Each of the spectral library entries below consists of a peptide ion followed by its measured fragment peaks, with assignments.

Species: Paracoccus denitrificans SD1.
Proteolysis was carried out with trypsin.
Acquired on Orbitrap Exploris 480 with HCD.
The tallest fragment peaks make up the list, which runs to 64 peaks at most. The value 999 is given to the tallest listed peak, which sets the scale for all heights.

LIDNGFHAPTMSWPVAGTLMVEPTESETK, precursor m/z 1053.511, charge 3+
248.16,73 [y2] 268.17,251 [internal PVA]
322.19,90 325.19,108 [internal PVAG]
408.22,208 416.21,390
426.24,76 [internal PVAGT] 464.24,133 [y4]
503.25,208 704.34,78
721.85,99 726.84,128 [b13-18(2+)]
742.38,77 765.88,211
773.37,82 [y7-18] 775.36,138 [b14-18(2+)]
776.38,125 784.37,82 [b14(2+)]
791.38,999 [y7] 797.39,139 [b7]
817.43,71 836.42,81
844.93,173 [y16(2+)] 868.43,403 [b8]
889.47,77 898.45,75
902.41,181 [y8-18] 914.46,102
916.49,70 920.42,577 [y8]
932.47,222 939.45,76 [b18-18(2+)]
1018.53,78 1019.49,683 [y9]
1028.54,84 1036.54,124
1044.49,242 1045.53,141
1047.54,128 1116.57,105
1127.54,104 1150.53,820 [y10]
1197.58,170 [b11] 1217.63,94
1261.64,150 1263.62,376 [y11]
1266.59,226 [b12-18] 1284.60,262 [b12]
1360.69,88 1364.66,160 [y12]
1403.67,103 [y13-18] 1421.68,506 [y13]
1442.68,174 [a13] 1452.68,278 [b13-18]
1470.68,591 [b13] 1474.71,79 [y14-18]
1489.75,93 1490.74,125
1492.72,307 [y14] 1530.74,117
1666.78,105 1688.84,242 [y16]
1690.82,77 1737.84,85 [b16]
Assignment confidence: 0.99

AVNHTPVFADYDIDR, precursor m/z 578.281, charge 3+
120.08,999 [F immonium] 131.12,270
133.09,90 136.08,449 [Y immonium]
143.12,151 [a2] 171.11,78 [b2]
173.13,159 175.12,385 [y1]
191.12,123 [internal FA-28] 200.14,219
201.12,67 219.11,87 [internal FA]
225.12,138 228.13,154
242.15,397 244.16,76
251.10,132 [internal DY-28] 270.11,103
279.10,63 [internal DY] 290.14,85 [y2]
296.66,97 310.66,61 [b6(2+)]
311.17,70 334.14,92 [internal FAD]
339.16,93 346.20,135
353.16,73 [internal NHT] 356.19,303
359.20,75 398.17,129
400.27,111 403.23,355 [y3]
422.21,73 [b4] 469.27,61
479.23,73 513.35,197
518.26,518 [y4] 523.26,432 [b5]
568.84,442 587.33,65
623.87,200 624.36,293
626.43,356 632.87,68
651.38,97 651.88,133
681.32,494 [y5] 691.39,63 [a7]
701.38,67 [b7-18] 719.38,489 [b7]
739.52,141 746.43,122
765.90,71 766.40,293
796.35,692 [y6] 801.95,69
849.39,60 866.45,125 [b8]
867.39,415 [y7] 867.58,80
1014.45,242 [y8] 1039.62,68
1052.52,78 [b10] 1136.68,504
Assignment confidence: 0.99

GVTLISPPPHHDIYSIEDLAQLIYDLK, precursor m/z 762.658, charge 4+
215.14,200 [internal TL] 229.12,71 [internal DI]
240.13,496 [b3-18] 258.14,661 [b3]
260.20,550 [y2] 328.22,61 [internal TLI]
343.23,158 [a4] 353.22,613 [b4-18]
358.16,121 [internal IED] 371.23,534 [b4]
375.22,302 [y3] 385.25,145
392.18,225 [internal DIY] 437.76,242 [y7-18(2+)]
440.25,73 456.32,170 [a5]
458.26,138 484.31,264 [b5]
505.26,111 [internal LIYD] 513.75,146
522.75,136 538.29,780 [y4]
553.33,75 [b6-18] 557.26,156
566.27,137 571.35,188 [b6]
608.26,67 643.81,58
644.31,63 651.37,999 [y5]
659.34,135 701.32,469
726.39,116 744.84,444
745.33,302 757.87,152
764.46,874 [y6] 793.39,135
798.91,59 [b15-18(2+)] 801.38,220
801.89,261 808.42,73
857.92,142 864.45,72 [b16(2+)]
875.49,439 [y7-17] 892.51,591 [y7]
908.45,68 908.95,148
928.52,62 957.46,79
963.55,710 [y8] 977.48,68 [b18-18(2+)]
986.49,481 [b18(2+)] 1043.03,231 [b19(2+)]
1044.49,140 1078.56,60 [b20(2+)]
1143.59,73 1191.67,176 [y10]
1304.63,137 1320.71,150 [y11]
1401.65,400 1488.67,331
1490.69,69 1602.76,64
Assignment confidence: 0.99

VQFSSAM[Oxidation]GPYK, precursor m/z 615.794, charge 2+
86.10,141 97.36,56
101.07,131 [Q immonium] 117.10,629
120.08,113 [F immonium] 129.07,54
129.10,105 [y1-18] 130.09,50 [y1-17]
143.08,46 147.11,70 [y1]
153.07,52 158.09,58
171.08,53 175.07,50
175.12,176 194.08,87
198.09,56 200.14,110 [a2]
211.11,375 [b2-17] 217.08,68
228.13,999 [b2] 248.14,68
283.18,108 286.10,60
303.18,142 311.17,168
318.14,52 [internal GPY] 361.66,62
375.20,55 [b3] 407.23,84 [y3]
421.18,58 426.20,72
450.25,452 464.25,204 [y4]
480.21,57 497.23,128
525.75,51 547.29,68 [y5-64]
557.26,250 [y10-18(2+)] 565.27,543
566.27,208 [y10(2+)] 567.25,45
584.27,82 611.28,79 [y5]
618.33,43 653.29,115
664.34,132 671.30,79
682.33,91 [y6] 705.35,49 [y7-64]
721.36,360 722.38,97
740.32,92 769.35,166 [y7]
792.39,229 [y8-64] 808.39,353
831.42,69 856.39,350 [y8]
923.42,206 939.45,638 [y9-64]
985.45,57 [y9-18] 1003.45,813 [y9]
1050.49,45 1114.48,76 [y10-17]
Assignment confidence: 0.99

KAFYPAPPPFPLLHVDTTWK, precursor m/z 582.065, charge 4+
167.12,49 [internal PP-28] 169.10,49 [internal PA]
175.12,49 183.15,58 [internal PL-28]
191.12,48 [internal AF-28] 195.11,94 [internal PP]
211.14,80 [internal PL] 217.13,194 [internal PF-28]
219.11,25 [internal AF] 235.11,26
245.13,135 [internal PF] 247.14,30
263.10,24 304.16,147 [b5(2+)]
324.23,30 [internal PLL] 333.19,107 [y2]
337.15,22 339.69,22 [b6(2+)]
342.18,61 [internal PPF] 347.21,44 [b3]
368.23,29 382.17,47 [internal AFY]
434.24,28 [y3] 435.15,25
439.23,69 [internal PPPF] 443.72,49 [y7(2+)]
450.26,23 461.29,26 [internal PLLH]
479.23,28 [internal AFYP] 482.27,24 [a4]
485.60,24 500.26,23 [y8(2+)]
510.27,615 [b4] 515.30,25
517.62,349 [y13(3+)] 535.29,127 [y4]
549.97,218 [y14(3+)] 557.31,56
591.82,51 600.82,26
605.33,464 [y10(2+)] 608.33,26
649.35,22 650.38,175
660.35,28 [y17(3+)] 669.38,72
669.88,54 675.38,23
678.36,999 [b6] 727.39,204 [y12(2+)]
749.38,128 [y6] 762.45,50
775.92,737 [y13(2+)] 791.43,25
824.45,127 [y14(2+)] 839.98,24
877.47,58 886.45,178 [y7]
999.52,102 [y8] 1016.56,48
1112.61,23 [y9] 1209.66,232 [y10]
1218.66,46 1453.77,50 [y12]
Assignment confidence: 0.99

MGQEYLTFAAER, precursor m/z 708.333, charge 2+
101.07,403 [Q immonium] 104.05,287 [M immonium]
107.83,52 110.07,212
120.08,131 [F immonium] 129.10,93
136.08,134 [Y immonium] 169.13,125
173.09,137 175.12,365 [y1]
186.09,208 [internal GQ] 189.07,133 [b2]
197.13,78 206.10,98
249.10,60 258.11,131 [internal QE]
289.13,68 [a3] 293.11,58 [internal EY]
298.10,75 304.16,116 [y2]
315.13,143 [internal GQE] 317.13,372 [b3]
326.17,57 359.20,89
364.13,147 375.20,121 [y3]
404.15,61 418.17,76 [a4]
421.17,54 [internal QEY] 446.17,166 [b4]
446.23,267 [y4] 449.21,66
556.30,55 564.21,77
581.24,54 [a5] 588.75,83
593.30,351 [y5] 605.30,180 [y10-18(2+)]
609.23,52 [b5] 621.84,55
637.28,351 655.36,94
661.29,104 665.85,65
676.33,72 [y6-18] 694.35,999 [y6]
768.44,76 786.43,127
807.44,817 [y7] 823.93,264
853.51,66 861.41,71
881.52,121 915.47,123
916.47,67 970.50,982 [y8]
1081.53,74 [y9-18] 1099.54,617 [y9]
1104.50,93 1111.60,80
1125.60,157 1126.58,69
1241.55,56 [b11] 1284.62,182 [y11]
Assignment confidence: 0.99